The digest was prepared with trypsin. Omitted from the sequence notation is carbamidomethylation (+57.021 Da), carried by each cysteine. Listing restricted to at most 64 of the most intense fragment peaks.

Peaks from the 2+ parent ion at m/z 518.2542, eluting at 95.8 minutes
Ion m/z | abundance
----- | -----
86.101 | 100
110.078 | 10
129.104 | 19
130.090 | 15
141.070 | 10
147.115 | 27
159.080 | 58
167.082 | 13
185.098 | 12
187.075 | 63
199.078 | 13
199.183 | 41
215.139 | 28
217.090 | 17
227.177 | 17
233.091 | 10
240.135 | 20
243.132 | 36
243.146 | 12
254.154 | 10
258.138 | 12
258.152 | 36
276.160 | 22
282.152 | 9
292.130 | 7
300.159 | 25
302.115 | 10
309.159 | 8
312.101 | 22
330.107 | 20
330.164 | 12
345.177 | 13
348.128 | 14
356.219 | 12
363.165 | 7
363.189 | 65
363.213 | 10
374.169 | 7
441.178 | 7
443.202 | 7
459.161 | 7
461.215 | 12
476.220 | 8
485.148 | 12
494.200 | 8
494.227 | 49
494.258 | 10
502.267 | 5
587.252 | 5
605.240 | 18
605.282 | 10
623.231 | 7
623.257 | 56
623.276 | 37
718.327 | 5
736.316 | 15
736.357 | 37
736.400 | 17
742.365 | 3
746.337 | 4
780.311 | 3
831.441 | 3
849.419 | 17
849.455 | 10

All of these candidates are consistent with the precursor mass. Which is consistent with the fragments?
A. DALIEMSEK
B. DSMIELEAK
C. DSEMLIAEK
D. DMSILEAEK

Option A, DALIEMSEK.

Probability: 99%
Interpreted peaks:
  147.115 y1
  276.160 y2
  363.189 y3
  494.227 y4
  623.276 y5
  736.357 y6
  849.455 y7
  187.075 b2
  300.159 b3
  129.104 y1-H2O
  130.090 y1-NH3
  258.152 y2-H2O
  345.177 y3-H2O
  476.220 y4-H2O
  831.441 y7-H2O
  282.152 b3-H2O
  742.365 b7-H2O
  159.080 a2
  348.128 int(EMS)